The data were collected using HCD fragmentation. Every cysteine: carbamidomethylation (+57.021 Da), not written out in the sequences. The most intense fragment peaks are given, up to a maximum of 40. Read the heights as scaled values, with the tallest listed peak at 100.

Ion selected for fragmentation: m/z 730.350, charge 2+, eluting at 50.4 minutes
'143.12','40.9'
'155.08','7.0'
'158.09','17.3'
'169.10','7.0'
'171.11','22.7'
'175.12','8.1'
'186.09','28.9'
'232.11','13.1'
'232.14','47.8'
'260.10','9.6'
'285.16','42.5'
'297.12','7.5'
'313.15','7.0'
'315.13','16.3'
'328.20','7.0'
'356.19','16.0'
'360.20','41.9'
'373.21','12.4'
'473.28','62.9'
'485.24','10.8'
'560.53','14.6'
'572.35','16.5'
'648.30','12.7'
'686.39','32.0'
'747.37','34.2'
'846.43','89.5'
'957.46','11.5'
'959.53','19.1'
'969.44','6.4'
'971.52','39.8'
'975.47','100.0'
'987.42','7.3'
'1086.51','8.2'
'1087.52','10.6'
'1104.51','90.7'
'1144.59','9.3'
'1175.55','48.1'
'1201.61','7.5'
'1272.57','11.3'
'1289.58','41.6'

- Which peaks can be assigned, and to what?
  a2+: 143.12
y1-NH3+: 158.09
b2+: 171.11
y1+: 175.12
internal-NA: 186.09
y2+: 232.14
b3+: 285.16
internal-NAE-H2O: 297.12
internal-NAE: 315.13
a4+: 328.20
b4+: 356.19
y3+: 360.20
y4+: 473.28
y5+: 572.35
y6+: 686.39
y7+: 846.43
y8-H2O+: 957.46
y8+: 975.47
b9+: 987.42
y9+: 1104.51
y10+: 1175.55
y11-NH3+: 1272.57
y11+: 1289.58

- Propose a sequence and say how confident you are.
  AVNAEECNVLQGR
ID confidence: 0.99
Not ruled out: -

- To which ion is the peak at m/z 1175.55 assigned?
  Ion: y10+. m/z: 1175.55. Corresponds to the last 10 residues (AEECNVLQGR), charge 1+.